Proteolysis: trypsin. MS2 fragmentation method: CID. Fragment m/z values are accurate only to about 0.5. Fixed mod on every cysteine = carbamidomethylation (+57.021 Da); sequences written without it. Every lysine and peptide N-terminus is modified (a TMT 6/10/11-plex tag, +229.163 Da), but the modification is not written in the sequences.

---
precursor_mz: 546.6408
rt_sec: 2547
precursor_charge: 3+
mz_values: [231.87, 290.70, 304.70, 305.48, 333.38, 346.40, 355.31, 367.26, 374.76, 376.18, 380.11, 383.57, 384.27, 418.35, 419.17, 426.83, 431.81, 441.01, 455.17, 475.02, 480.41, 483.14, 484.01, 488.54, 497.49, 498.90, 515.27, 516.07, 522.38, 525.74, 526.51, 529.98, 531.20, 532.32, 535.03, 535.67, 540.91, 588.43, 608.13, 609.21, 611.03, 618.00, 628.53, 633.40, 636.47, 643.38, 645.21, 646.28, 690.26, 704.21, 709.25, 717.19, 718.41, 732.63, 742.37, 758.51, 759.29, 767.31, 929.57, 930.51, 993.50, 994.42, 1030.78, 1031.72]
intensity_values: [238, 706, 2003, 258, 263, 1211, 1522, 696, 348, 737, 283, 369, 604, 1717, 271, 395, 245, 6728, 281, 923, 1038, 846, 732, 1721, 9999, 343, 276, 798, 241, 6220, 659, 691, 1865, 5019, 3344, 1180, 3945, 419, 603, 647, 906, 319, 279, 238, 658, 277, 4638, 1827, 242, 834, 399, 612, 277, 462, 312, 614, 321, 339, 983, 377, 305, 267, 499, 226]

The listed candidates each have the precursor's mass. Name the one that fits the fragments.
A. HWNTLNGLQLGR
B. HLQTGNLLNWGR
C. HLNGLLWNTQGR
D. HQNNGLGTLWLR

Answer B: HLQTGNLLNWGR. Matched fragment ions of the b and y series: 9 for A, 23 for B, 8 for C and 7 for D.

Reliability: secure
Identified fragments: {"b3++": 304.70, "b4-H2O++": 346.40, "b4++": 355.31, "b1": 367.26, "y3": 418.35, "y3 M+1": 419.17, "b6++": 441.01, "b2": 480.41, "b7-H2O++": 488.54, "b7++": 497.49, "y4-NH3": 515.27, "y4": 532.32, "precursor-H2O+++": 540.91, "b9++": 611.03, "y11++": 636.47, "y5": 645.21, "y5 M+1": 646.28, "b10++": 704.21, "b11++": 732.63, "y6": 758.51, "y8": 929.57, "y8 M+1": 930.51}